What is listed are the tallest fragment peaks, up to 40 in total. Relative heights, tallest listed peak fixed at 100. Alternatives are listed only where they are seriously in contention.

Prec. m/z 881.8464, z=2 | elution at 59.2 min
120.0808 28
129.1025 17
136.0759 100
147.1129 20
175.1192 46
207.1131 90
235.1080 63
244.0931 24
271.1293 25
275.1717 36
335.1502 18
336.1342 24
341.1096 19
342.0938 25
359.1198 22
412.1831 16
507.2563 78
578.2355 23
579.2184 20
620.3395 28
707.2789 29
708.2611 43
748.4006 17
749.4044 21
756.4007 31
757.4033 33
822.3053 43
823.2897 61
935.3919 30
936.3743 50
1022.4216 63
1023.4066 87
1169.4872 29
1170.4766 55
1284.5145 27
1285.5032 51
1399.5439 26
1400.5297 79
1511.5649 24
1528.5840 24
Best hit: YAQDDFSLDEN[Deamidated]EC[Carbamidomethyl]R
Assignment confidence: 95%
Mods: deamidation on N11 and carbamidomethylation on C13; Precursor error: -0.3 ppm; Explained intensity: 57%; Bonds covered: 11 of 13; Protein match: Neuronal migration protein doublecortin (DCX, O43602); Protein positions: 259-272; Observed mass: 1761.678 Da
Assignments:
120.0808 28 F immonium
129.1025 17 unassigned
136.0759 100 Y immonium
147.1129 20 unassigned
175.1192 46 y1
207.1131 90 a2
235.1080 63 b2
244.0931 24 QD internal
271.1293 25 unassigned
275.1717 36 unassigned
335.1502 18 y2
336.1342 24 unassigned
341.1096 19 unassigned
342.0938 25 unassigned
359.1198 22 QDD internal
412.1831 16 unassigned
507.2563 78 unassigned
578.2355 23 unassigned
579.2184 20 y4
620.3395 28 unassigned
707.2789 29 unassigned
708.2611 43 y5
748.4006 17 unassigned
749.4044 21 unassigned
756.4007 31 unassigned
757.4033 33 unassigned
822.3053 43 unassigned
823.2897 61 y6
935.3919 30 unassigned
936.3743 50 y7
1022.4216 63 unassigned
1023.4066 87 y8
1169.4872 29 unassigned
1170.4766 55 y9
1284.5145 27 unassigned
1285.5032 51 y10
1399.5439 26 unassigned
1400.5297 79 y11
1511.5649 24 y12-NH3
1528.5840 24 y12

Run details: Organism(s): Homo sapiens. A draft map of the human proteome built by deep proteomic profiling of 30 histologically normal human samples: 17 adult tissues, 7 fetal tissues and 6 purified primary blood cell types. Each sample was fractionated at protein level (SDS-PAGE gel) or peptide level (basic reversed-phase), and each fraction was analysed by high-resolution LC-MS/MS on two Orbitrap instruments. Recorded for this sample: clinical group: histologically normal; time: fetal; material: brain; extract: basic reversed-phase peptide fractionation; method: basic reversed-phase fractionation, LTQ Orbitrap Elite; fraction: 01. Digestion: trypsin. Precursor fragmentation: HCD.